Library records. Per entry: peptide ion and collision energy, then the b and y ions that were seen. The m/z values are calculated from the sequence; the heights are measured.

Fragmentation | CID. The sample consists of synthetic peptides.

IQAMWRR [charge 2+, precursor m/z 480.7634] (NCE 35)
175.119 454 y1+
242.150 394 b2+
313.187 303 b3+
324.674 999 y4++
331.220 212 y2+
360.192 303 y5++
393.708 61 b6++
424.221 545 y6++
444.228 182 b4+
517.299 151 y3+
630.307 61 b5+
648.340 121 y4+
719.377 363 y5+
786.408 545 b6+
847.436 61 y6+

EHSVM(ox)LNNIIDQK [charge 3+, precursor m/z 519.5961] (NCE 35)
267.109 20 b2+
275.171 70 y2+
300.626 20 b5++
308.687 20 y5++
354.141 20 b3+
357.168 20 b6++
365.708 30 y6++
390.198 210 y3+
414.189 150 b7++
422.730 30 y7++
453.209 60 b4+
471.211 270 b8++
479.272 70 y8++
503.282 999 y4+
527.753 260 b9++
552.790 20 y9++
584.295 150 b10++
600.245 50 b5+
602.324 20 y10++
616.366 120 y5+
641.808 100 b11++
645.840 10 y11++
705.838 50 b12++
713.329 70 b6+
714.369 20 y12++
730.409 150 y6+
827.372 80 b7+
844.452 20 y7+
941.415 70 b8+
957.536 10 y8+
1054.499 10 b9+

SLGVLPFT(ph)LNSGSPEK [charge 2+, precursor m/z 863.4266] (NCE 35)
258.145 50 b3+
357.213 150 b4+
373.208 120 y3+
416.214 30 y8++
460.240 50 y4+
470.297 260 b5+
506.721 30 y9++
517.262 50 y5+
567.350 70 b6+
580.255 20 y10++
604.294 120 y6+
628.782 180 y11++
685.324 420 y12++
714.419 210 b7+
718.337 270 y7+
763.369 210 y14++
819.911 230 y15++
831.421 549 y8+
895.432 10 b8+
1008.517 60 b9+
1012.435 100 y9+
1122.559 40 b10+
1159.503 120 y10+
1209.592 20 b11+
1256.556 999 y11+
1353.645 80 b13+
1369.640 240 y12+
1450.698 10 b14+
1525.730 10 y14+
1579.740 50 b15+

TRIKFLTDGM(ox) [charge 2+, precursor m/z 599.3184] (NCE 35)
223.075 190 y2+
258.156 71 b2+
338.102 71 y3+
371.240 71 b3+
430.771 48 b7++
439.149 190 y4+
470.744 48 y8++
488.285 999 b8++
499.335 452 b4+
516.795 95 b9++
548.795 24 y9++
552.233 166 y5+
646.404 214 b5+
699.302 214 y6+
759.488 452 b6+
827.397 48 y7+
860.535 143 b7+
940.481 71 y8+
975.562 309 b8+
1032.584 95 b9+

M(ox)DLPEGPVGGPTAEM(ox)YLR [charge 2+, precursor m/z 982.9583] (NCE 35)
376.154 80 b3+
451.266 20 y3+
598.302 30 y4+
602.249 30 b5+
653.827 10 y12++
659.271 30 b6+
682.337 40 y13++
727.344 70 y5+
795.385 999 y15++
798.381 50 y6+
851.927 210 y16++
855.392 150 b8+
899.429 10 y7+
912.413 70 b9+
969.435 40 b10+
996.482 100 y8+
1053.503 160 y9+
1110.525 400 y10+
1167.535 30 b12+
1209.593 20 y11+
1238.572 60 b13+
1306.646 170 y12+
1363.667 250 y13+
1367.615 30 b14+
1492.710 30 y14+
1514.650 10 b15+
1589.763 320 y15+
1790.798 50 b17+

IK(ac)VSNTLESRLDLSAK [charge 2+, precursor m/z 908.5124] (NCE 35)
284.197 180 b2+
305.182 100 y3+
383.265 150 b3+
418.266 350 y4+
445.259 10 y8++
464.261 10 b8++
470.297 30 b4+
533.293 90 y5+
566.322 20 y10++
584.340 40 b5+
585.828 40 b10++
616.846 10 y11++
642.370 20 b11++
646.377 100 y6+
673.867 50 y12++
685.388 70 b6+
699.883 100 b12++
717.383 120 y13++
756.425 30 b13++
766.918 270 y14++
798.472 40 b7+
799.941 40 b14++
802.478 110 y7+
835.460 60 b15++
851.970 330 y15++
889.510 440 y8+
927.515 30 b8+
1014.547 20 b9+
1018.553 250 y9+
1131.637 220 y10+
1170.648 140 b10+
1232.684 190 y11+
1283.732 160 b11+
1346.727 130 y12+
1398.759 999 b12+
1433.759 529 y13+
1511.843 320 b13+
1532.828 430 y14+
1598.875 190 b14+
1669.912 150 b15+

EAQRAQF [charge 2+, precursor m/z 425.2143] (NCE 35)
166.086 999 y1+
201.087 64 b2+
278.646 38 b5++
294.145 192 y2+
325.174 141 y5++
329.146 64 b3+
342.675 448 b6++
360.693 141 y6++
365.182 115 y3+
485.247 38 b4+
521.283 166 y4+
556.284 166 b5+
649.342 218 y5+
684.342 397 b6+
720.379 26 y6+

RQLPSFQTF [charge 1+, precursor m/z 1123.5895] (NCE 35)
395.193 20 y3+
398.251 140 b3+
542.261 40 y4+
582.336 140 b5+
726.346 999 y6+
729.404 360 b6+
839.430 470 y7+
857.463 350 b7+
958.510 789 b8+
967.488 110 y8+

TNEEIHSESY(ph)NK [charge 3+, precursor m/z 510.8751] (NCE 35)
216.098 180 b2+
296.112 30 y4++
345.140 30 b3+
360.634 20 y5++
362.667 30 b6++
404.150 30 y6++
406.183 20 b7++
470.704 50 b8++
472.679 290 y7++
474.183 110 b4+
529.221 500 y8++
587.267 20 b5+
591.217 80 y4+
593.742 180 y9++
658.264 999 y10++
692.756 10 b11++
715.285 220 y11++
720.260 40 y5+
807.292 50 y6+

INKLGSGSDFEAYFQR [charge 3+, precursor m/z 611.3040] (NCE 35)
175.119 20 y1+
225.627 20 y3++
228.134 60 b2+
235.160 20 b4++
303.178 140 y2+
307.158 40 y4++
342.677 40 y5++
356.229 60 b3+
379.214 10 b8++
407.198 30 y6++
436.727 140 b9++
450.246 659 y3+
469.313 60 b4+
480.732 110 y7++
510.261 110 b10++
526.335 90 b5+
538.246 40 y8++
574.783 450 b11++
581.762 40 y9++
653.789 50 y11++
670.388 30 b7+
682.299 170 y12++
684.346 999 y5+
691.833 120 b13++
738.841 160 y13++
757.420 60 b8+
765.367 100 b14++
802.889 300 y14++
813.389 390 y6+
829.396 90 b15++
859.910 290 y15++
872.447 180 b9+
960.457 110 y7+
1019.516 60 b10+
1075.484 40 y8+
1148.558 40 b11+
1219.595 30 b12+

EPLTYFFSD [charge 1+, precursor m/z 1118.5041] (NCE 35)
368.145 20 y3+
441.234 39 b4+
515.214 118 y4+
604.298 176 b5+
678.277 98 y5+
751.366 705 b6+
779.325 372 y6+
892.409 78 y7+
898.435 999 b7+
985.467 685 b8+
989.461 98 y8+

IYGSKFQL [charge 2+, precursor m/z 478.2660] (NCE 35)
277.155 320 b2+
334.176 20 b3+
407.229 10 y3+
412.719 90 b7++
421.208 10 b4+
421.724 50 y7++
535.324 20 y4+
549.303 20 b5+
622.356 30 y5+
679.377 999 y6+
696.372 10 b6+
824.430 60 b7+
842.441 100 y7+

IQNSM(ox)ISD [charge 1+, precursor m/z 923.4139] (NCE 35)
356.193 40 b3+
443.225 70 b4+
481.196 70 y4+
568.228 50 y5+
590.260 310 b5+
682.271 200 y6+
703.344 999 b6+
790.376 380 b7+
810.330 40 y7+

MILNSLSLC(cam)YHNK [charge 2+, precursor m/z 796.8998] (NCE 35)
245.132 60 b2+
261.156 80 y2+
358.216 60 b3+
398.215 100 y3+
461.216 10 y7++
472.259 50 b4+
517.758 20 y8++
559.291 90 b5+
561.278 260 y4+
618.296 250 y10++
666.826 50 b11++
672.375 50 b6+
674.838 929 y11++
721.309 500 y5+
723.847 100 b12++
731.380 140 y12++
759.407 40 b7+
834.393 330 y6+
872.491 30 b8+
921.425 999 y7+
1032.522 30 b9+
1034.509 380 y8+
1121.541 400 y9+
1195.585 20 b10+
1235.584 370 y10+
1332.644 220 b11+
1348.668 230 y11+
1446.687 60 b12+